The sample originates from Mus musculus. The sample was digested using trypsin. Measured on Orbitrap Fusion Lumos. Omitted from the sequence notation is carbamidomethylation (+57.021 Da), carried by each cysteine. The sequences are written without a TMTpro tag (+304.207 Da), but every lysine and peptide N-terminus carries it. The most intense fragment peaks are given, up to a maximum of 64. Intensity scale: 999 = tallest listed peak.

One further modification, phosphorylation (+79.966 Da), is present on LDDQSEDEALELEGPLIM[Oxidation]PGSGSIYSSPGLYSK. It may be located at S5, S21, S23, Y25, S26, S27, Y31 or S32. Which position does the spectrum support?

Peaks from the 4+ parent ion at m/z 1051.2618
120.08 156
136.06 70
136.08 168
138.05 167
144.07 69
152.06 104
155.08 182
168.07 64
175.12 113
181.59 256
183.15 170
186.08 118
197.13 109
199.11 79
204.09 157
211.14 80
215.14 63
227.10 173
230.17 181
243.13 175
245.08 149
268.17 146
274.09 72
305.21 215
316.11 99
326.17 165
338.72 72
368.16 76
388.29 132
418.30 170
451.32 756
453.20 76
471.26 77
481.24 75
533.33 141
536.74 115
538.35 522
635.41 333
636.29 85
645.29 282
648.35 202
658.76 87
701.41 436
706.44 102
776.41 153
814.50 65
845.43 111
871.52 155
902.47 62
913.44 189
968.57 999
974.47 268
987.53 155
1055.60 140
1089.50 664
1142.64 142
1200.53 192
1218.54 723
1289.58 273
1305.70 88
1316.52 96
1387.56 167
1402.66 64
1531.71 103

The modification lies on S5, hence LDDQS[Phospho]EDEALELEGPLIM[Oxidation]PGSGSIYSSPGLYSK. S5 accounts for y15^2 at 902.47, b8 at 1316.52 and b9 at 1387.56, which S21 cannot do. Supporting ion data: y15^2 at 902.47, b8 at 1316.52 and b9 at 1387.56. Fit: S5, not S23. The signal assigned to y9 at 1305.70, b8 at 1316.52 and b9 at 1387.56 is compatible with S5 and not with Y25.

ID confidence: secure
Interpreted peaks: 136.08 (immonium Y); 155.08 (GP internal); 183.15 (PL-CO internal); 211.14 (PL internal); 215.14 (LE-CO internal); 243.13 (LE internal); 245.08 (ED internal); 268.17 (GPL internal); 305.21 (tag ion); 316.11 (DEA internal); 418.30 (b1); 451.32 (y1); 471.26 (PLIM[Oxidation] internal); 533.33 (b2); 538.35 (y2); 648.35 (b3); 701.41 (y3); 776.41 (b4); 814.50 (y4); 845.43 (b5-H3PO4); 871.52 (y5); 902.47 (y15^2); 968.57 (y6); 974.47 (b6-H3PO4); 1055.60 (y7); 1089.50 (b7-H3PO4); 1142.64 (y8); 1218.54 (b8-H3PO4); 1289.58 (b9-H3PO4); 1305.70 (y9); 1316.52 (b8); 1387.56 (b9); 1402.66 (b10-H3PO4); 1531.71 (b11-H3PO4)